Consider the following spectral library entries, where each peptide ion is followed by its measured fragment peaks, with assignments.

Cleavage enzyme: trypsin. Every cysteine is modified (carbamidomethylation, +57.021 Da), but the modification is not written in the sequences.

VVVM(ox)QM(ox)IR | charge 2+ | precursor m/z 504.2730
[101.071, 2] <Imm-Q>
[110.071, 2]
[110.097, 2]
[112.087, 1] <Imm-R-NH3>
[115.087, 2]
[120.081, 3]
[127.086, 3]
[129.102, 9]
[130.032, 1]
[130.065, 1]
[130.086, 4]
[136.075, 4]
[143.118, 2]
[147.112, 4]
[148.042, 1]
[155.118, 16]
[158.092, 3] <y1-NH3>
[166.086, 21]
[171.112, 1]
[171.149, 100] <a2>
[173.128, 7]
[175.119, 21] <y1>
[183.112, 5]
[199.144, 59] <b2>
[201.123, 2]
[215.138, 3]
[219.116, 46]
[222.053, 2]
[230.084, 6]
[244.165, 4]
[247.111, 21]
[253.191, 2]
[268.165, 2]
[276.100, 2]
[278.185, 2]
[286.150, 2]
[288.202, 7] <y2>
[296.197, 4]
[298.212, 4] <b3>
[301.141, 2]
[303.176, 1]
[307.143, 1]
[323.670, 4] <y5-CH4SO++>
[338.150, 2]
[341.205, 4]
[342.184, 1]
[346.178, 3] <internal VVM(ox)>
[348.158, 1]
[355.669, 11] <y5++>
[360.194, 8]
[371.239, 2] <y3-CH4SO>
[373.204, 14] <y6-CH4SO++>
[375.167, 1] <internal VM(ox)Q>
[389.249, 8]
[391.233, 2]
[396.690, 2] <y6-NH3++>
[400.230, 1]
[402.244, 2]
[405.203, 12] <y6++>
[422.739, 2] <y7-CH4SO++>
[426.238, 2]
[435.239, 10] <y3>
[435.747, 3]
[454.739, 2] <y7++>
[471.773, 1]
[472.274, 4] <parent-CH4SO++>
[487.251, 4]
[489.278, 1]
[499.298, 16] <y4-CH4SO>
[522.206, 1] <internal VM(ox)QM(ox)>
[546.301, 15]
[555.313, 1]
[560.259, 3]
[563.295, 33] <y4>
[582.334, 15]
[587.255, 5]
[603.316, 1]
[619.308, 3]
[646.332, 39] <y5-CH4SO>
[647.344, 38]
[654.378, 1]
[659.327, 2]
[660.342, 2]
[681.403, 40]
[700.339, 2]
[710.331, 33] <y5>
[718.378, 3]
[728.372, 2]
[742.361, 2]
[742.419, 2]
[745.401, 75] <y6-CH4SO>
[760.429, 42]
[780.472, 4]
[794.378, 1]
[806.362, 2]
[809.399, 40] <y6>
[844.469, 8] <y7-CH4SO>
[859.498, 4]
[869.482, 9]
[908.463, 5] <y7>
Probability: 0.99

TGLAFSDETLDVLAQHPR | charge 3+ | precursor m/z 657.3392
[101.071, 9] <Imm-Q>
[102.055, 14] <Imm-E>
[110.072, 26] <Imm-H>
[115.087, 6]
[120.081, 100] <Imm-F>
[129.066, 6]
[129.102, 49]
[130.086, 16]
[131.081, 9] <a2>
[133.061, 6]
[136.075, 48]
[141.102, 8]
[143.118, 25]
[147.113, 21]
[155.081, 10]
[157.133, 18]
[159.076, 25] <b2>
[159.091, 44]
[169.097, 9]
[169.133, 10]
[171.113, 22]
[173.128, 17]
[175.119, 48] <y1>
[183.112, 11]
[183.149, 9]
[185.092, 7]
[185.128, 25]
[185.165, 23]
[187.071, 6]
[187.107, 10]
[187.144, 19]
[189.087, 6]
[191.118, 12]
[197.128, 14]
[199.144, 6]
[199.180, 21]
[200.139, 6]
[201.086, 6]
[201.123, 26]
[212.103, 10]
[213.086, 10]
[213.159, 16]
[215.139, 19]
[217.082, 42]
[219.112, 8]
[221.128, 8]
[226.118, 7]
[227.139, 9]
[227.175, 8]
[228.133, 7]
[229.118, 12]
[230.113, 8]
[231.097, 8]
[233.164, 13]
[235.107, 8]
[242.150, 14] <internal GLA>
[243.133, 9]
[244.165, 9] <a3>
[245.077, 11]
[249.123, 10]
[254.149, 7] <b3-H2O>
[260.196, 6]
[261.159, 12]
[262.150, 23]
[272.156, 23]
[272.174, 27] <y2>
[284.196, 13] <internal VLA>
[288.202, 6]
[300.154, 11]
[311.170, 7]
[312.154, 6] <internal TLD-H2O>
[325.186, 8] <b4-H2O>
[330.165, 67] <internal TLD>
[343.196, 10] <b4>
[377.176, 11]
[395.191, 13]
[409.229, 16] <y3>
[434.186, 7]
[436.257, 8]
[537.288, 13] <y4>
[560.314, 12]
[608.325, 42] <y5>
[662.330, 6]
[673.398, 7]
[721.411, 39] <y6>
[802.436, 7]
[803.476, 25]
[814.906, 7]
[820.478, 22] <y7>
[854.471, 7]
[866.363, 10]
[867.364, 18]
[870.504, 44]
[871.506, 92]
[887.492, 10]
[903.488, 18]
[935.504, 32] <y8>
[1048.589, 15] <y9>
[1103.602, 6]
[1149.639, 13] <y10>
Probability: 0.99